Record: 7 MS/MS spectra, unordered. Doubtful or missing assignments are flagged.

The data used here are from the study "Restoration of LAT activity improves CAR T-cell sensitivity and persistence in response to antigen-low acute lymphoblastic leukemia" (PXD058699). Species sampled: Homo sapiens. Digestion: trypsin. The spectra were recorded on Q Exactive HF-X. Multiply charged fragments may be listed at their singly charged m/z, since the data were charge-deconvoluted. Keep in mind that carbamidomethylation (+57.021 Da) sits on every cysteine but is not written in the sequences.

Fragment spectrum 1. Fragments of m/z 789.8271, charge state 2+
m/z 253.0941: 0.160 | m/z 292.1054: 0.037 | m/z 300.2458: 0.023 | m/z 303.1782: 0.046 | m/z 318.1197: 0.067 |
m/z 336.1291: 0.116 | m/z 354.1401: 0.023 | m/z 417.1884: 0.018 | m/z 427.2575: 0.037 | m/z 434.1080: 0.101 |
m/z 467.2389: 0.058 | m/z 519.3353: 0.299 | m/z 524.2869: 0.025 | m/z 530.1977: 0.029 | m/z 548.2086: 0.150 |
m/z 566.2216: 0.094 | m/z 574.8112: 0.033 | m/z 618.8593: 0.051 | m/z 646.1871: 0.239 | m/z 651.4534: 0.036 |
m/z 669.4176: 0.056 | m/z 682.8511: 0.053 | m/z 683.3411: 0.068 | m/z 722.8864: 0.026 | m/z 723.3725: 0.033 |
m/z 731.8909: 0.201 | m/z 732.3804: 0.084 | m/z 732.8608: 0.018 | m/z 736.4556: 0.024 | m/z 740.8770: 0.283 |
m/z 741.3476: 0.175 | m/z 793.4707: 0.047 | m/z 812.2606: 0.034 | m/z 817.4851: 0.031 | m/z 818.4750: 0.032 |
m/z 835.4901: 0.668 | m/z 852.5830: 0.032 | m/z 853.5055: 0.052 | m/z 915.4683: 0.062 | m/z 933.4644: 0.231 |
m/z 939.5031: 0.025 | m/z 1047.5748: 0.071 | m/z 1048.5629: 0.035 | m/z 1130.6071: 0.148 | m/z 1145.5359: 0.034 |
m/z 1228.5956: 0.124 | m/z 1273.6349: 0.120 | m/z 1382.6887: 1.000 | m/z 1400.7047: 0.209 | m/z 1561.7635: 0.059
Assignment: HDT(ph)PDPS(ph)PLRGAR - strong, 90%
Molecular formula: C59H97N21O26P2; Explained intensity: 38%; Bonds covered: 5 of 12; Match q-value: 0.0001; Protein match: BUD13 homolog (BUD13, Q9BRD0); Location: 157-169; Precursor neutral mass: 1577.640 Da
Peak annotations: 253.0941 -> b2, 303.1782 -> y3, 336.1291 -> b3-98, 434.1080 -> b3, 467.2389 -> y8^2+, 524.2869 -> y10-98^2+, 548.2086 -> b5-98, 646.1871 -> b5, 669.4176 -> y6, 812.2606 -> b7-98, 835.4901 -> y8-98, 915.4683 -> y8-18, 933.4644 -> y8, 1047.5748 -> y10-98, 1145.5359 -> y10, 1228.5956 -> y11-98

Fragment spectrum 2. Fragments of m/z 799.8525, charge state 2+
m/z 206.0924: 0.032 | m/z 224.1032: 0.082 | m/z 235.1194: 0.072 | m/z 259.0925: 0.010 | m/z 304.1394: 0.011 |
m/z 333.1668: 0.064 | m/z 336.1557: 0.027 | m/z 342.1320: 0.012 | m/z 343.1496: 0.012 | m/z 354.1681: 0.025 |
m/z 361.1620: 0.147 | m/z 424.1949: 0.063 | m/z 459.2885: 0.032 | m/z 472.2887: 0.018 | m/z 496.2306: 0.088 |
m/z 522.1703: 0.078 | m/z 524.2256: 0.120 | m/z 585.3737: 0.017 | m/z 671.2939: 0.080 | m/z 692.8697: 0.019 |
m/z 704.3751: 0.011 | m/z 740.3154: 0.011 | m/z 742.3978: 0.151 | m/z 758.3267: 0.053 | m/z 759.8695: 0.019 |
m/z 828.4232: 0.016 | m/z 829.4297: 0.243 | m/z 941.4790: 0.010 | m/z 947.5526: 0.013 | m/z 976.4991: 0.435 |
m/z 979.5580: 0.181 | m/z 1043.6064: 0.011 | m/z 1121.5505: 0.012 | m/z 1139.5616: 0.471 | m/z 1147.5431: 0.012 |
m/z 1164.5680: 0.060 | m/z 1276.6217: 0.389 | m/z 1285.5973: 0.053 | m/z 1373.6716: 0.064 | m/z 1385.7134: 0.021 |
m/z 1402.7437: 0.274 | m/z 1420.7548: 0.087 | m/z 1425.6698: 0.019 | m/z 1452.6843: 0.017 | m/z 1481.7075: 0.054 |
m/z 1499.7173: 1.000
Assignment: RS(ph)ES(ph)PPAELPSLR - strong, 90%
Molecular formula: C61H105N19O27P2; Explained intensity: 6%; Bonds covered: 3 of 12; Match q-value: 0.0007; Protein match: E3 ubiquitin-protein ligase TRIP12 (TRIP12, Q14669); Location: 309-321; Precursor neutral mass: 1597.690 Da
Peak annotations: 472.2887 -> y4, 522.1703 -> b4-98, 585.3737 -> y5, 979.5580 -> y9

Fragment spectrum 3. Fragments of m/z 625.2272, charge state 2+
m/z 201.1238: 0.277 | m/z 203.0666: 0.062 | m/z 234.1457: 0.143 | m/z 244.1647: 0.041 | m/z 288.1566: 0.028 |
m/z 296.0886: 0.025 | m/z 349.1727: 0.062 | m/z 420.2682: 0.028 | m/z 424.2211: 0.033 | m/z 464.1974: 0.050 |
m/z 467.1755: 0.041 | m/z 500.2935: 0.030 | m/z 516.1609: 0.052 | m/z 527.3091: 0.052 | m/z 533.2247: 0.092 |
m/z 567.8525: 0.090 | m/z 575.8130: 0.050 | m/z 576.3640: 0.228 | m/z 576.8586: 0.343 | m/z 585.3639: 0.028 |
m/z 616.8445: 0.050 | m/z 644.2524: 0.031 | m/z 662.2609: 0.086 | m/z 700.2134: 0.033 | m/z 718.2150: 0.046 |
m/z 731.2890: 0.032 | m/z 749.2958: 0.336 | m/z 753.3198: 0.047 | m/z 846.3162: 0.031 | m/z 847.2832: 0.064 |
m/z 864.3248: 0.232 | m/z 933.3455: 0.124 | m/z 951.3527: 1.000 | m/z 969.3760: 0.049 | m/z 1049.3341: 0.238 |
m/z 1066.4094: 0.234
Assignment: SLSDSES(ph)DDSK - strong, 85%; else SLSDS(ph)ESDDSK - very weak, 15%
Molecular formula: C44H73N12O28P; Explained intensity: 61%; Bonds covered: 5 of 10; Protein match: Chromobox protein homolog 3 (CBX3, Q13185); Location: 93-103; Precursor neutral mass: 1248.440 Da
Peak annotations for the leading candidate: 201.1238 -> b2, 203.0666 -> internal SD, 234.1457 -> y2, 288.1566 -> b3, 349.1727 -> y3, 464.1974 -> y4, 516.1609 -> y9-18^2+, 533.2247 -> y5-98, 662.2609 -> y6-98, 749.2958 -> y7-98, 864.3248 -> y8-98, 951.3527 -> y9-98, 1049.3341 -> y9

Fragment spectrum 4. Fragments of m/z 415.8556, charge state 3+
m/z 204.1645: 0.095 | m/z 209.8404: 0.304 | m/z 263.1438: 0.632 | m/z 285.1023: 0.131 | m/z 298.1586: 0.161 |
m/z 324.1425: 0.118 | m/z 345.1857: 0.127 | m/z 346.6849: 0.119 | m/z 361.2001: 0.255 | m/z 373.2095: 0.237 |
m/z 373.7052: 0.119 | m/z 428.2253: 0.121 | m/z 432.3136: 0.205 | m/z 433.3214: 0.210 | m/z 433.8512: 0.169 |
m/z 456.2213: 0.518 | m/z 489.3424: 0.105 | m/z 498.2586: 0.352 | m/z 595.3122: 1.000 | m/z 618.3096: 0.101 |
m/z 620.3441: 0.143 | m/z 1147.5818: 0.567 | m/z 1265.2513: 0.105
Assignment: RSET(ph)PPHWR - moderate, 75%; else RS(ph)ETPPHWR - very weak, 25%
Protein match: Peptidyl-prolyl cis-trans isomerase G (PPIG, Q13427); Location: 355-363; Precursor neutral mass: 1244.545 Da
Peak annotations for the leading candidate: 298.1586 -> y4^2+, 345.1857 -> a3, 346.6849 -> y5^2+, 361.2001 -> y2, 456.2213 -> b4-98, 498.2586 -> y3, 595.3122 -> y4

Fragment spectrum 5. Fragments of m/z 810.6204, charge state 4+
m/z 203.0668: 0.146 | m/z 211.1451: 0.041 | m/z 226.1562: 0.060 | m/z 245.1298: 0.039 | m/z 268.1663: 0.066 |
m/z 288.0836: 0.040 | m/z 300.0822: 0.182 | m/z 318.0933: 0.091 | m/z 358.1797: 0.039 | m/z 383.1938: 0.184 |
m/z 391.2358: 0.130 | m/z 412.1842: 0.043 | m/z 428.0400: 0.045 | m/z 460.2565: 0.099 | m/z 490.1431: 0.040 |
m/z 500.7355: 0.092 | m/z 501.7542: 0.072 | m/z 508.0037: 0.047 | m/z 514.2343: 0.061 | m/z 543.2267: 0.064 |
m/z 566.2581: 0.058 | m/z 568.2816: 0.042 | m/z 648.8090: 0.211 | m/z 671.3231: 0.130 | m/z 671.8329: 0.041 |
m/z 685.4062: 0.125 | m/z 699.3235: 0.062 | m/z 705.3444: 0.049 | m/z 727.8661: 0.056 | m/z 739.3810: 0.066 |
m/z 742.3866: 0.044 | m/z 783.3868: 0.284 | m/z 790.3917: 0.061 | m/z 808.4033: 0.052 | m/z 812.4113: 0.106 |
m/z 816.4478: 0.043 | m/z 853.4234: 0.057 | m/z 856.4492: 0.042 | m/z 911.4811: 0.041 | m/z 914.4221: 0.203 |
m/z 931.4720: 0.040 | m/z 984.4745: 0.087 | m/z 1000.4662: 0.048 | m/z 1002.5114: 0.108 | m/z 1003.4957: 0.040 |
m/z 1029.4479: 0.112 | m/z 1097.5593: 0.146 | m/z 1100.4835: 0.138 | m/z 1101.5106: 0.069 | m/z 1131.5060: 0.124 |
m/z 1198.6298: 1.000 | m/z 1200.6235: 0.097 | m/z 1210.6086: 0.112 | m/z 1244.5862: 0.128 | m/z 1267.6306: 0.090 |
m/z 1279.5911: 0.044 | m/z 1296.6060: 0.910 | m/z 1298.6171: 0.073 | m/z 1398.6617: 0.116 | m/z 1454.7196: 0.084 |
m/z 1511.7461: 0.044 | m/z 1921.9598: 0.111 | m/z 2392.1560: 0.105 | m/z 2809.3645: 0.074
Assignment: DSDDGPIM(ox)WVRPGEQMIPVADMPKS(ph)PFK - moderate, 65%; else DSDDGPIMWVRPGEQM(ox)IPVADMPKS(ph)PFK - very weak, 20%
Protein match: Lysine-specific demethylase RSBN1L (RSBN1L, Q6PCB5); Location: 512-539; Precursor neutral mass: 3238.452 Da
Peak annotations for the leading candidate: 203.0668 -> b2, 211.1451 -> internal PI, 226.1562 -> internal PK, 245.1298 -> internal MI, 268.1663 -> internal GPI, 288.0836 -> internal DDG, 300.0822 -> b3-18, 318.0933 -> b3, 358.1797 -> internal PIM(ox), 383.1938 -> y6-18^2+, 391.2358 -> y3, 412.1842 -> internal PGEQ, 460.2565 -> y4-98, 490.1431 -> b5, 501.7542 -> y9-98^2+, 514.2343 -> internal PVADM, 543.2267 -> internal PGEQM, 648.8090 -> y11^2+, 685.4062 -> y6-98, 705.3444 -> y12^2+, 783.3868 -> y6, 816.4478 -> y7-98, 914.4221 -> y7, 931.4720 -> y8-98, 1002.5114 -> y9-98, 1029.4479 -> y8, 1100.4835 -> y9, 1198.6298 -> y11-98, 1279.5911 -> y11-17, 1296.6060 -> y11

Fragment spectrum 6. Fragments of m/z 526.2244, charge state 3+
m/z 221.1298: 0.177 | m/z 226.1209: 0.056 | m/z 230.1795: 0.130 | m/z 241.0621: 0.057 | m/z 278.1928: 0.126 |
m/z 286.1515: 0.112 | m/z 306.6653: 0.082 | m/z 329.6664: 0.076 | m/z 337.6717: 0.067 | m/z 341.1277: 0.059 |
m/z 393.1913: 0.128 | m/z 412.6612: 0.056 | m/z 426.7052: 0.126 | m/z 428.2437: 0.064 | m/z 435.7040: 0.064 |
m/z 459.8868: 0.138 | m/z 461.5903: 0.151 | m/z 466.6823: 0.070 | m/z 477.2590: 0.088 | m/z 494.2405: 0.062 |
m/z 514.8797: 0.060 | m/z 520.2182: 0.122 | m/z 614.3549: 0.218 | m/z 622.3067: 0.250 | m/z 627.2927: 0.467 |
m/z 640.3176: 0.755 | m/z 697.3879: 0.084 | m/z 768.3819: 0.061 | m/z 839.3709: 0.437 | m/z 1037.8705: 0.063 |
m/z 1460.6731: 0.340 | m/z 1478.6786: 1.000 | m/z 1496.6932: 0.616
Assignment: ERERS(ph)PDSFSMR - strong, 90%
Molecular formula: C60H98N21O25PS; Explained intensity: 35%; Bonds covered: 4 of 11; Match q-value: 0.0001; Protein match: X-linked retinitis pigmentosa GTPase regulator (RPGR, Q92834); Location: 414-425; Precursor neutral mass: 1575.651 Da
Peak annotations: 286.1515 -> b2, 393.1913 -> y3, 426.7052 -> b7-98^2+, 466.6823 -> b7-18^2+, 520.2182 -> prec-18^3+, 627.2927 -> y5, 640.3176 -> b5-98, 839.3709 -> y7

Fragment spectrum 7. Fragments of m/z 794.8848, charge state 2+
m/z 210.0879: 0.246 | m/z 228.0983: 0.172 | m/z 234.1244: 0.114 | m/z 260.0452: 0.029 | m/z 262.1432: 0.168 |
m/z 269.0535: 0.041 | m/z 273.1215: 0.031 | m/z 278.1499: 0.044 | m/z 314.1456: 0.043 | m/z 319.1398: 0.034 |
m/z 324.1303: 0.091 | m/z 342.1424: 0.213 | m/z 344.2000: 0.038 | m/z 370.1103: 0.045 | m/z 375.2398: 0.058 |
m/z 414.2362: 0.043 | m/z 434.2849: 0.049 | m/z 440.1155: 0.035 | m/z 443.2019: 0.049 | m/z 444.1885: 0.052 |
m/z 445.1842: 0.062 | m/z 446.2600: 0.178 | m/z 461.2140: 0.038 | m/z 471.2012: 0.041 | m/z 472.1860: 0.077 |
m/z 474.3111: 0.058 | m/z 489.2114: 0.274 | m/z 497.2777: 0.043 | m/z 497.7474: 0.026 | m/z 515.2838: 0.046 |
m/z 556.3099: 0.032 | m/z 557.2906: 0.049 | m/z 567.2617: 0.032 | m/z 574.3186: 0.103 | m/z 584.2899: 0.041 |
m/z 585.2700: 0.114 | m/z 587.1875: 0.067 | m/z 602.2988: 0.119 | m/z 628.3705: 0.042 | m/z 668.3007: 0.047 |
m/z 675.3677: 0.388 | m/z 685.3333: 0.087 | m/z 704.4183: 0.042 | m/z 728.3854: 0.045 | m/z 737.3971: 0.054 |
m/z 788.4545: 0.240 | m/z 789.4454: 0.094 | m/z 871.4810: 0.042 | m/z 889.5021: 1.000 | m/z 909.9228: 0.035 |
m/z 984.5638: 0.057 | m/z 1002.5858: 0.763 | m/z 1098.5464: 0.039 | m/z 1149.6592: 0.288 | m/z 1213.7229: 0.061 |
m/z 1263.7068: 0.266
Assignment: ST(ph)GNFLTLTQAIDK - weak, 55%; else S(ph)TGNFLTLTQAIDK - weak, 40%
Protein match: Leucine--tRNA ligase, cytoplasmic (LARS1, Q9P2J5); Location: 720-733; Precursor neutral mass: 1587.755 Da
Peak annotations for the leading candidate: 228.0983 -> b3-98, 262.1432 -> y2, 269.0535 -> b2, 319.1398 -> internal GNF, 342.1424 -> b4-98, 414.2362 -> internal LTQA, 440.1155 -> b4, 446.2600 -> y4, 489.2114 -> b5-98, 556.3099 -> y5-18, 557.2906 -> y5-17, 574.3186 -> y5, 587.1875 -> b5, 602.2988 -> b6-98, 675.3677 -> y6, 788.4545 -> y7, 871.4810 -> y8-18, 889.5021 -> y8, 984.5638 -> y9-18, 1002.5858 -> y9, 1149.6592 -> y10, 1263.7068 -> y11